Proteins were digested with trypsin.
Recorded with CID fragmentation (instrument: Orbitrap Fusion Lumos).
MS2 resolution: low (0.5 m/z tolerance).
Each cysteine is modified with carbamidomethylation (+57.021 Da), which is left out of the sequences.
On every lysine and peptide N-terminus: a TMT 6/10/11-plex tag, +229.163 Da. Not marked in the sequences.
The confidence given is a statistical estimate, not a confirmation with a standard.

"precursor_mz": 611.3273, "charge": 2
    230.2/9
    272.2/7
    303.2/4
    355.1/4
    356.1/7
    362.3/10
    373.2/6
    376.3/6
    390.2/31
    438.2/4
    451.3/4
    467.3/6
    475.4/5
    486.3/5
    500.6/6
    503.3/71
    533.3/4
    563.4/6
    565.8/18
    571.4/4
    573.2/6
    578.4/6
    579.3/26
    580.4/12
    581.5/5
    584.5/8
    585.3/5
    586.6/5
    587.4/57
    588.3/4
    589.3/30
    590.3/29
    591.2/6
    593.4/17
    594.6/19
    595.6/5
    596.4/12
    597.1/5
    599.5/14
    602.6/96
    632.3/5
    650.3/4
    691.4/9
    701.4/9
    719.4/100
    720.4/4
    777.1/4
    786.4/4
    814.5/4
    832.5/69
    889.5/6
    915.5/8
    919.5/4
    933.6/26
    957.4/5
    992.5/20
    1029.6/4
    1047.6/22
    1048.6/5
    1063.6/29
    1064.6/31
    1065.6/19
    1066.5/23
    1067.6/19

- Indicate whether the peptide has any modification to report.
  Nope.

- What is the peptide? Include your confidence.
  CLSELTNR (near certain, 99%)

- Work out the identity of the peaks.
  632.3 y5, 719.4 y6, 832.5 y7, 933.6 b6, 1047.6 b7, 272.2 y2-NH3, 373.2 y3-NH3, 915.5 b6-H2O, 1029.6 b7-H2O, 362.3 a1, 475.4 a2, 691.4 a4, 390.2 y3 or b1, 503.3 y4 or b2, 701.4 b4-H2O or y6-H2O, 602.6 parent-H2O++, 720.4 y6 iso1, 1048.6 b7 iso1

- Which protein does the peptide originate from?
  WD repeat and coiled-coil-containing protein (WDCP, Q9H6R7), residues 574 to 581.

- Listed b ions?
  b6 and b7.

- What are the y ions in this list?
  y5, y6 and y7.